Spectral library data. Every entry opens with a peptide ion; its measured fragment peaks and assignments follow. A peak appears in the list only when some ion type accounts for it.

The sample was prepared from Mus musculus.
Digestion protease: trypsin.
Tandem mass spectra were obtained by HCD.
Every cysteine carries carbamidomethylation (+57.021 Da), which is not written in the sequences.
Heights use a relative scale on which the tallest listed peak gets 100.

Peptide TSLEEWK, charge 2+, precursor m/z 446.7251
-----
102.06(21) (imm E)
129.10(100) (y1-H2O)
130.09(62) (y1-NH3)
147.11(73) (y1)
159.09(48) (imm W)
161.09(63) (a2)
189.09(37) (b2)
333.19(79) (y2)
372.18(16) (internal-LEE)
444.22(33) (y3-H2O)
573.27(25) (y4-H2O)
591.28(32) (y4)
704.36(31) (y5)
791.40(22) (y6)
-----
Reliability: firm, 99%

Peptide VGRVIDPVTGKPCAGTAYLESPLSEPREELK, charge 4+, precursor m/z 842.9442
-----
102.06(11) (imm E)
129.10(67) (a2)
130.09(24) (y1-NH3)
136.08(56) (imm Y)
147.11(21) (y1)
157.10(5) (b2)
185.09(8) (internal-SP)
186.12(23) (internal-GK)
230.10(8) (internal-PC-CO)
258.09(17) (internal-PC)
260.20(19) (y2)
287.17(8) (internal-TGK)
298.18(9) (internal-PVT)
329.13(12) (internal-PCA)
525.35(13) (b5)
599.33(16) (y10(2+))
640.38(100) (b6)
642.84(13) (y11(2+))
771.44(40) (y6)
836.50(27) (b8)
840.45(15) (b17(2+))
900.47(5) (y7)
919.53(8) (b9-H2O)
921.98(16) (b18(2+))
937.54(13) (b9)
987.51(24) (y8)
994.57(12) (b10)
1100.59(11) (y9)
1122.66(13) (b11)
1197.65(30) (y10)
1284.67(15) (y11)
-----
Reliability: firm, 99%

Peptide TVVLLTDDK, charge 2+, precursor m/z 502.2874
-----
129.10(18) (y1-H2O)
130.09(7) (y1-NH3)
147.11(13) (y1)
173.13(100) (a2)
185.17(13) (internal-VL-CO)
201.12(33) (b2)
213.16(7) (internal-VL)
215.14(5) (internal-LT)
227.18(5) (internal-LL)
262.14(21) (y2)
300.19(7) (b3)
332.11(4) (internal-TDD)
377.17(13) (y3)
445.19(4) (internal-LTDD)
478.21(21) (y4)
591.30(21) (y5)
704.38(8) (y6)
803.45(13) (y7)
-----
Reliability: firm, 99%

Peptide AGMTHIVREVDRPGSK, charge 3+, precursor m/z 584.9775
-----
104.05(100) (imm M)
110.07(32) (imm H)
129.07(14) (b2)
129.10(20) (y1-H2O)
161.07(6) (internal-GM-CO)
189.07(6) (internal-GM)
223.16(20) (internal-HI-CO)
239.11(23) (internal-TH)
251.15(7) (internal-HI)
260.11(7) (b3)
352.20(11) (internal-THI)
388.22(7) (y4)
498.61(25) (y13(3+))
522.28(7) (y9(2+))
544.32(30) (y5)
561.30(23) (y15(3+))
571.82(31) (y10(2+))
628.36(70) (y11(2+))
688.38(20) (y12-NH3(2+))
696.89(68) (y12(2+))
738.40(13) (y13-H2O(2+))
747.41(66) (y13(2+))
812.93(16) (y14(2+))
841.44(26) (y15(2+))
-----
Reliability: firm, 99%